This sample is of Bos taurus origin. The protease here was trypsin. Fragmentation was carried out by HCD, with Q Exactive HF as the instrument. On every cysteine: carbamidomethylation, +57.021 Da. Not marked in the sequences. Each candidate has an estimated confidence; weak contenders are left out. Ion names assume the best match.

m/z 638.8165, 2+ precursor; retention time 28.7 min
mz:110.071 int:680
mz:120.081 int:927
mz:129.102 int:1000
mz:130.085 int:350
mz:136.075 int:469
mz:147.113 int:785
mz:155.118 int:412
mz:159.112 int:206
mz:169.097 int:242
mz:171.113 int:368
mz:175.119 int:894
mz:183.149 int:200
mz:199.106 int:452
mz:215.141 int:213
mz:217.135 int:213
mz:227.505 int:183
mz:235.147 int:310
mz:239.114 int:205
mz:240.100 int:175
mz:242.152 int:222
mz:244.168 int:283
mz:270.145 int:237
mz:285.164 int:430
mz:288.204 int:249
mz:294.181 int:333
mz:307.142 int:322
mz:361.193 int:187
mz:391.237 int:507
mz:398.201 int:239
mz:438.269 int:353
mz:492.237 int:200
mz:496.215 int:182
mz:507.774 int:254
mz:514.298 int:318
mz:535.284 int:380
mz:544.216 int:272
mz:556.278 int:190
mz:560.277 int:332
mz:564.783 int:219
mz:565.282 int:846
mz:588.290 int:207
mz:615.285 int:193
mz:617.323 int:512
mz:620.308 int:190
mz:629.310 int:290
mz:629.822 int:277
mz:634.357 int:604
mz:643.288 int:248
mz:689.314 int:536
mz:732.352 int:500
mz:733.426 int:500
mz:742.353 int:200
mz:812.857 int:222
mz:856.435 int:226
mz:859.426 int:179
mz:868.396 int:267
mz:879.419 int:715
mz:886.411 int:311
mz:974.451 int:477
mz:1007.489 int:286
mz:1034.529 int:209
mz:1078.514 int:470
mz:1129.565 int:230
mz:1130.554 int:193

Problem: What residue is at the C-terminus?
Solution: Arginine, written R.

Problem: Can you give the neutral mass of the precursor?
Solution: Computed: 1275.618 Da. Method: (m/z − 1.00728) × 2.

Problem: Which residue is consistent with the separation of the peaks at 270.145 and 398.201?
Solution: A gap of 128.056 fits glutamine (Q), residue mass 128.059.

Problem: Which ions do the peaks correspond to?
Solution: 175.119 y1 +R | 288.204 y2 +L | 617.323 y5 +AEE | 732.352 y6 +D | 879.419 y7 +F | 1007.489 y8 +Q | 1078.514 y9 +A | 588.290 y10++ +P | 199.106 b2 +TP | 270.145 b3 +A | 398.201 b4 +Q | 171.113 a2 | 242.152 a3 | 120.081 Imm-F

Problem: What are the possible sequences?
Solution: TPAQFDAEELR (0.90)

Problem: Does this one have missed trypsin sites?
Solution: No, none.

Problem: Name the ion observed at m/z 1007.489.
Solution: The identity of the m/z 1007.489 peak is y8: the last 8 residues (QFDAEELR), charge 1+.